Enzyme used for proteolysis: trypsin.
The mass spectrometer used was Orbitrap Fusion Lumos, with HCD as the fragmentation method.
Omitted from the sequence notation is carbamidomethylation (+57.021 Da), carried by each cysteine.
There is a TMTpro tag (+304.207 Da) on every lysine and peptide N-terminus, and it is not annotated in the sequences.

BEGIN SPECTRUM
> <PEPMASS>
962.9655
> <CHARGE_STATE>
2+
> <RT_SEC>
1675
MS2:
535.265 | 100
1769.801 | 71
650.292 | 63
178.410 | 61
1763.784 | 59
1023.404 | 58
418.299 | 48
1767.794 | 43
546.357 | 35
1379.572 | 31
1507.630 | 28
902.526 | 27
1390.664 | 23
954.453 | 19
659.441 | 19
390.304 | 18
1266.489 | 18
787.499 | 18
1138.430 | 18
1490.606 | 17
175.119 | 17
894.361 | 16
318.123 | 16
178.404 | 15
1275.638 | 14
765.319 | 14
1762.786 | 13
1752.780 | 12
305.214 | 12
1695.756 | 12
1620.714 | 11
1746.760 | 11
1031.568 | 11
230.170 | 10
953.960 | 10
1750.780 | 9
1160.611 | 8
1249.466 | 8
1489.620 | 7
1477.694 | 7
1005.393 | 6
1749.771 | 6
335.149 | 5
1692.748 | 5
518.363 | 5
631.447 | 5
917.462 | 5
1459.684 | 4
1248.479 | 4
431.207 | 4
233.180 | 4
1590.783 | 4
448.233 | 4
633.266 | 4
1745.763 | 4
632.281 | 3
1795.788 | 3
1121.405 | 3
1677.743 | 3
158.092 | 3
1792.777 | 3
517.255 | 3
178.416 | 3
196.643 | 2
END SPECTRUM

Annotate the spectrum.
[(175.119, "y1 +R"), (335.149, "y2 +C"), (448.233, "y3 +L"), (535.265, "y4 +S"), (650.292, "y5 +D"), (765.319, "y6 +D"), (894.361, "y7 +E"), (1023.404, "y8 +E"), (1138.430, "y9 +D"), (1266.489, "y10 +Q"), (1379.572, "y11 +L"), (1507.630, "y12 +Q"), (418.299, "b1 +L"), (546.357, "b2 +Q"), (659.441, "b3 +L"), (787.499, "b4 +Q"), (902.526, "b5 +D"), (1031.568, "b6 +E"), (1160.611, "b7 +E"), (1275.638, "b8 +D"), (1390.664, "b9 +D"), (1477.694, "b10 +S"), (1590.783, "b11 +L"), (158.092, "y1-NH3"), (318.123, "y2-NH3"), (431.207, "y3-NH3"), (517.255, "y4-H2O"), (632.281, "y5-H2O"), (633.266, "y5-NH3"), (1005.393, "y8-H2O"), (1121.405, "y9-NH3"), (1248.479, "y10-H2O"), (1249.466, "y10-NH3"), (1489.620, "y12-H2O"), (1490.606, "y12-NH3"), (1459.684, "b10-H2O"), (390.304, "a1"), (518.363, "a2"), (631.447, "a3"), (953.960, "precursor-H2O^2+"), (954.453, "precursor-NH3^2+"), (305.214, "whole tag")]

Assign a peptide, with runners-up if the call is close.
LQLQDEEDDSLCR
Probability correct: 99%